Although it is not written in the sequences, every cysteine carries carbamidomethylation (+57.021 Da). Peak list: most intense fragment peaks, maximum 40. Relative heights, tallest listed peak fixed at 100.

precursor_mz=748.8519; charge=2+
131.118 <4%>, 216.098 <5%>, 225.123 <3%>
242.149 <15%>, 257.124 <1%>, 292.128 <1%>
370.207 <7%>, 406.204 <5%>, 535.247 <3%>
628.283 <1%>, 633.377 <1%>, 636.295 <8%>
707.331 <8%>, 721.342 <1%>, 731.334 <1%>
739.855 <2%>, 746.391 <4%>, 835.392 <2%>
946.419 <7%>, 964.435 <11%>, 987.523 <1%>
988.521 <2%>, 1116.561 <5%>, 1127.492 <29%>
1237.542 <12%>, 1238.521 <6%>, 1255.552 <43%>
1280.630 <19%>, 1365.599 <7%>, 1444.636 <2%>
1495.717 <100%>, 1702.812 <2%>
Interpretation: LQQYT[+27.9949]QATESSGR
Estimated probability: 0.90
Elemental formula: C61H97N19O25 | Intensity explained: 53% | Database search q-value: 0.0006 | Source protein: Lymphocyte-specific protein 1 (Lsp1, P19973) | Residues: 222-234 | Organism: Mus musculus
Fragment ions:
- 225.123: b2-NH3
- 242.149: b2
- 257.124: int(QQ)
- 292.128: int(QY)
- 370.207: b3
- 406.204: y4
- 535.247: y5
- 628.283: y11^2
- 636.295: y6
- 707.331: y7
- 835.392: y8
- 946.419: y9-H2O
- 964.435: y9
- 1127.492: y10
- 1237.542: y11-H2O
- 1238.521: y11-NH3
- 1255.552: y11
- 1365.599: y12-H2O

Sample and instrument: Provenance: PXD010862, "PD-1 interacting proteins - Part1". Sample species: Mus musculus. Recorded for this sample: material: CD4+ effector T cells; extract: Strep-Tactin affinity purification of PD-1 complexes. Protein cleavage by trypsin. The instrument was Orbitrap Fusion Lumos. Processing: isotope clusters collapsed and converted to charge 1; other peaks left as measured.